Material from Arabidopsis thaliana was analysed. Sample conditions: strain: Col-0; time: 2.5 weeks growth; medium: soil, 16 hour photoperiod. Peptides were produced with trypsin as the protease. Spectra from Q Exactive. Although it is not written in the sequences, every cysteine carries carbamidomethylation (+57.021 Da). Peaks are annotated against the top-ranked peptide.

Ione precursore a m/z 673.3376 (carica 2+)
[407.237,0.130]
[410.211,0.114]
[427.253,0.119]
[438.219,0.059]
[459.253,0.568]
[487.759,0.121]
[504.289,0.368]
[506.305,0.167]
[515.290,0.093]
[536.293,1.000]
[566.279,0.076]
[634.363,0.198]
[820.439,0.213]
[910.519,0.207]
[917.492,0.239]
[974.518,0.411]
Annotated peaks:
407.237 → y3
506.305 → y4
634.363 → y5
820.439 → y6
917.492 → y7
459.253 → y7(2+)
974.518 → y8
487.759 → y8(2+)
536.293 → y9(2+)
427.253 → y7-CH4SO(2+)
910.519 → y8-CH4SO
504.289 → y9-CH4SO(2+)
438.219 → int(PGPW)
566.279 → int(PGPWQ)
Best match: [Gln->pyro-Glu]-QYPGPWQVM[Oxidation]LK
P(correct): 0.99
Modifications: cyclisation to pyroglutamate on the N-terminus and oxidation on M9 | Formula: C64H92N14O16S | Calculated monoisotopic mass: 1344.6536 Da | Mass error: +5.2 ppm | Cleavages seen: 7 of 10 | Neutral mass: 1344.661 Da